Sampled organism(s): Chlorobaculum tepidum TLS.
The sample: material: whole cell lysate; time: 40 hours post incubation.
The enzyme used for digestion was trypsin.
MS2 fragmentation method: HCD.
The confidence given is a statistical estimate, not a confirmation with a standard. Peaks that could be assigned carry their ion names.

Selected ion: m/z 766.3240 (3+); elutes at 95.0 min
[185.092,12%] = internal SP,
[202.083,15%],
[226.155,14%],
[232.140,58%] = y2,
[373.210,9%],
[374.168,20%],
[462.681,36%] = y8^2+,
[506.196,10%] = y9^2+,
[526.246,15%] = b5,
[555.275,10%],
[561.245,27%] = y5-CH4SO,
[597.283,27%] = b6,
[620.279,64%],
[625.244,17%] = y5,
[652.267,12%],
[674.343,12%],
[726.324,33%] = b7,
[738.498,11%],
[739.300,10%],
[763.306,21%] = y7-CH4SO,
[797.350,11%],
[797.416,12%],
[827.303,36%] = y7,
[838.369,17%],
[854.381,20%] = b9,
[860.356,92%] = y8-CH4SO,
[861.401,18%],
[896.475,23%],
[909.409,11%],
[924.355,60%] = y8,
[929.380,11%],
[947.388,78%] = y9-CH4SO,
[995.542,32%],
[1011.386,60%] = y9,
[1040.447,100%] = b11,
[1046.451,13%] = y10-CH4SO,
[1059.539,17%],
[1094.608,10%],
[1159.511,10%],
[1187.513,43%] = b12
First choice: MAVSHAEAGADFVSPSDM[+15.9949]MDGR
How sure: tentative, 50%
Lower-ranked matches: MAVSHAEAGADFVSPSDMM[+15.9949]DGR (tentative, 45%)
The fragments leave the site open.
Protein's organism: Chlorobaculum tepidum
Precursor neutral mass: 2295.950 Da